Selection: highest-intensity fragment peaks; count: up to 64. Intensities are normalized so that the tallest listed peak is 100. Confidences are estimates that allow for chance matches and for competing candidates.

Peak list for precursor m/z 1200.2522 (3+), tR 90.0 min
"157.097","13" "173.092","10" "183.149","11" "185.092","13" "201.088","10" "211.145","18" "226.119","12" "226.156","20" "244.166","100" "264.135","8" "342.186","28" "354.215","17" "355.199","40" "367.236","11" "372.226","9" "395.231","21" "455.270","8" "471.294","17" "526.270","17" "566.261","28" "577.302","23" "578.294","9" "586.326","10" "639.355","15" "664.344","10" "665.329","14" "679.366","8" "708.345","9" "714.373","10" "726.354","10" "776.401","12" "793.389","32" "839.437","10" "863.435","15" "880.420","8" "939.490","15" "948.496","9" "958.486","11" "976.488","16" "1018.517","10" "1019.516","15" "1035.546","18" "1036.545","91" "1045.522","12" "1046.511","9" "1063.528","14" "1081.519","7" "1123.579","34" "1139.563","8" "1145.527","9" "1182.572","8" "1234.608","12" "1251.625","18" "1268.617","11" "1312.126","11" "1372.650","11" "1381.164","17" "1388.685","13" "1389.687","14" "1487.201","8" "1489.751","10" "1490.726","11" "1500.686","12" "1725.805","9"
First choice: EAPSPLMIHSPQMSQFQSLTHQSPPQQN[+0.9840]VQPK
Confidence in the match: good
Mods: deamidation on N28
Theoretical neutral mass: 3597.7344 Da
Intensity explained: 82%
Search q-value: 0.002
Organism: Homo sapiens
Measured neutral mass: 3597.735 Da
Residues the ladder does not order: E1-A2, P3-M7, P11-L19, P25-Q26, P31-K32
Annotated peaks: [(157.097, "internal-PS-CO"), (173.092, "a2"), (183.149, "internal-PL-CO"), (185.092, "internal-PS"), (201.088, "b2"), (211.145, "internal-PL"), (226.119, "internal-PQ"), (226.156, "y2-H2O"), (244.166, "y2"), (342.186, "internal-PLM"), (354.215, "y3-H2O"), (355.199, "y3-NH3"), (372.226, "y3"), (395.231, "internal-PSPL"), (455.270, "internal-PLMI"), (471.294, "y4"), (526.270, "internal-PSPLM"), (566.261, "internal-PPQQN[+0.9840]"), (577.302, "b6-H2O"), (586.326, "y5"), (639.355, "internal-PSPLMI"), (665.329, "internal-PPQQN[+0.9840]V"), (679.366, "internal-PLMIHS"), (708.345, "b7-H2O"), (714.373, "y6"), (726.354, "b7"), (793.389, "y14-NH3^2+"), (839.437, "b8"), (939.490, "y8"), (948.496, "a9"), (958.486, "b9-H2O"), (976.488, "b9"), (1019.516, "y9-NH3"), (1036.545, "y9"), (1045.522, "b10-H2O"), (1046.511, "b19-H2O^2+"), (1063.528, "b10"), (1081.519, "y19-H2O^2+"), (1123.579, "y10"), (1234.608, "y11-NH3"), (1251.625, "y11"), (1268.617, "y22^2+"), (1312.126, "y23^2+"), (1388.685, "y12"), (1389.687, "y12 iso1"), (1489.751, "y13")]

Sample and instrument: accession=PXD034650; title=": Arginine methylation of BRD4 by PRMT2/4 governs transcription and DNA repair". Derived from Homo sapiens. The sample: strain: HEK293T; material: Myc-BRD4 immunoprecipitate gel band; genotype: overexpression of Myc-BRD4. Digestion of the proteins employed trypsin. Fragmentation was carried out by HCD, with Orbitrap Fusion Lumos as the instrument.